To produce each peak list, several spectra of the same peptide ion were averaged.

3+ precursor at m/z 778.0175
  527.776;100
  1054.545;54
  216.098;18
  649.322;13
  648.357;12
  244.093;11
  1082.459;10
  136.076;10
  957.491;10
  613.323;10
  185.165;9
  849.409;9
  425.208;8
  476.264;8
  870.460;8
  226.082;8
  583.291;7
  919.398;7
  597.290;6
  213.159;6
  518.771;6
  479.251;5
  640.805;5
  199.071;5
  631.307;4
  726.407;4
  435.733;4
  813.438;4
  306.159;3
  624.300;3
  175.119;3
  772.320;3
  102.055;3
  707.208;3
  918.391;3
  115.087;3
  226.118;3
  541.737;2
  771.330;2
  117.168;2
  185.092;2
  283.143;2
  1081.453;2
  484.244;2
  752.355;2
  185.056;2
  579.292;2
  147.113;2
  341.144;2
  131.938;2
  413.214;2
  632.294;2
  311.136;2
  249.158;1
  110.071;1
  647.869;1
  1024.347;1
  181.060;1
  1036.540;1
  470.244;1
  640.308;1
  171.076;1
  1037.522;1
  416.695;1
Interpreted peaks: 175.12 y1 +R, 306.16 y2 +M, 476.26 y4 +GL, 613.32 y5 +H, 726.41 y6 +L, 813.44 y7 +S, 870.46 y8 +G, 435.73 y8++, 957.49 y9 +S, 479.25 y9++, 1054.55 y10 +P, 527.78 y10++, 649.32 y12++ +NE, 470.24 y9-H2O++, 1036.54 y10-H2O, 1037.52 y10-NH3, 518.77 y10-H2O++, 583.29 y11-H2O++, 640.31 y12-H2O++, 640.81 y12-NH3++, 185.09 internal PS, 216.10 internal NE-CO, 226.08 internal NE-H2O, 244.09 internal NE, 341.14 internal NEP, 579.29 internal PSGSLH, 102.06 imm. E, 110.07 imm. H
Assignment: M(ox)AEFGSCHRNEPSGSLHGLMR (firm, 98%)
Calculated monoisotopic mass: 2331.0307 Da
Order not fixed by the main ion series: M1-R9, N10-E11, G18-L19

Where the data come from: Derived from Escherichia coli. Spectra were acquired by HCD fragmentation.